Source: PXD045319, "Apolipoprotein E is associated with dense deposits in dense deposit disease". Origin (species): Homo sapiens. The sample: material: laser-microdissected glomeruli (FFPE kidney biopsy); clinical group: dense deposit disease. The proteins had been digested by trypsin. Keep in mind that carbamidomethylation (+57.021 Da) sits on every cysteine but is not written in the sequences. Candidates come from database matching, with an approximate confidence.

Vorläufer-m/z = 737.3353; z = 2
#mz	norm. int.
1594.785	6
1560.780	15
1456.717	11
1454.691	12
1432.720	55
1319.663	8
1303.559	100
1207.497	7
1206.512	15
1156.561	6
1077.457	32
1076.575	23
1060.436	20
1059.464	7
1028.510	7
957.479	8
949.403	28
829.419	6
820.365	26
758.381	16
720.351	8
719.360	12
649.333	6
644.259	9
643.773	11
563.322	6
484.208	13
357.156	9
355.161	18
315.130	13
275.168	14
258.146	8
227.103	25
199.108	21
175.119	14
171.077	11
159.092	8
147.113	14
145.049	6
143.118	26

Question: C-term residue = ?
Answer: Lysine, K.

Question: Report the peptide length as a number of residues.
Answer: The peptide has 12 residues.

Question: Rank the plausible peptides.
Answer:
- GLPEQECEQQQK (0.99)

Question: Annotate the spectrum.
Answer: y10 (1303.56); y8 (1077.46); y7 (949.40); a2 (143.12); y6 (820.37); int. PE (227.10); int. PE-28 (199.11); y8-17 (1060.44); int. PEQ (355.16); y9 (1206.51); y1 (147.11); y2 (275.17); int. PEQE (484.21); y10-17^2 (643.77); y2-17 (258.15); y8-18 (1059.46)

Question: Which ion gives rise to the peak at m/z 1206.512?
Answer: Assignment for m/z 1206.512: y9, i.e. the last 9 residues (EQECEQQQK), charge 1+.

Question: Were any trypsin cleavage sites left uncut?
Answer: Missed sites: 0.